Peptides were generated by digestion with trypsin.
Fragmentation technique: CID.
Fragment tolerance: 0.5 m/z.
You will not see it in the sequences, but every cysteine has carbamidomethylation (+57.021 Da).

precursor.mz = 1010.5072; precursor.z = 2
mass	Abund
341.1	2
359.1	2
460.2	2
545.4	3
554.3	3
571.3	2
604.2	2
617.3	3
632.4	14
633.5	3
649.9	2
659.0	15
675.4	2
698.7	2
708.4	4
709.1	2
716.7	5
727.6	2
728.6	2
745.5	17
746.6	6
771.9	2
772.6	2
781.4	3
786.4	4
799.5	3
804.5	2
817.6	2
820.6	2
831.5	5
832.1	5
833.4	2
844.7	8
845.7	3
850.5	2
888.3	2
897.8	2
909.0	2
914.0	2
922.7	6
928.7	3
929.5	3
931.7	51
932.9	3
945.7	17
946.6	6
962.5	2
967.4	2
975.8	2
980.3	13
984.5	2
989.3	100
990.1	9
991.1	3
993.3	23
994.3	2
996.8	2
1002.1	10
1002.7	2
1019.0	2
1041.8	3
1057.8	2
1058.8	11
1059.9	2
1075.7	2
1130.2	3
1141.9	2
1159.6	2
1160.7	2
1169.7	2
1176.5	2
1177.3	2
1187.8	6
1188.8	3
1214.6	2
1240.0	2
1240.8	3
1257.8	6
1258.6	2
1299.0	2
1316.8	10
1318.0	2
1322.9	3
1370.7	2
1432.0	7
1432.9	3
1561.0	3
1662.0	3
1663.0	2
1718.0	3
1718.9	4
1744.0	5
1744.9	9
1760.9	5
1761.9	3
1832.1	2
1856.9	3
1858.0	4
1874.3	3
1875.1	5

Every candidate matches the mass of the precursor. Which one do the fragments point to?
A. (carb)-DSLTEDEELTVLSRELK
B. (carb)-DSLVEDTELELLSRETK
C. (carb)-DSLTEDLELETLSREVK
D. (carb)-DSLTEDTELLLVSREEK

Select A ((carb)-DSLTEDEELTVLSRELK).

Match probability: 0.85
Peak assignments: y4 545.4 | y5 632.4 | y6 745.5 | y7 844.7 | y8 945.7 | y9 1058.8 | y10 1187.8 | y11 1316.8 | y11^2+ 659.0 | y12 1432.0 | y12^2+ 716.7 | y13 1561.0 | y14 1662.0 | y14^2+ 831.5 | y15^2+ 888.3 | y16^2+ 931.7 | b3 359.1 | b4 460.2 | b7 833.4 | b8 962.5 | b9 1075.7 | b10 1176.5 | b15 1760.9 | y6-H2O 727.6 | y8-NH3 928.7 | y9-NH3 1041.8 | b11-H2O 1257.8 | b15-NH3 1744.0 | b16-NH3 1856.9 | y5 M+1 633.5 | y6 M+1 746.6 | y7 M+1 845.7 | y8 M+1 946.6 | y9 M+1 1059.9 | b10 M+1 1177.3 | y10 M+1 1188.8 | b11-H2O M+1 1258.6 | y11 M+1 1318.0 | y12 M+1 1432.9 | y14 M+1 1663.0 | b15 M+1 1761.9 | b16-NH3 M+1 1858.0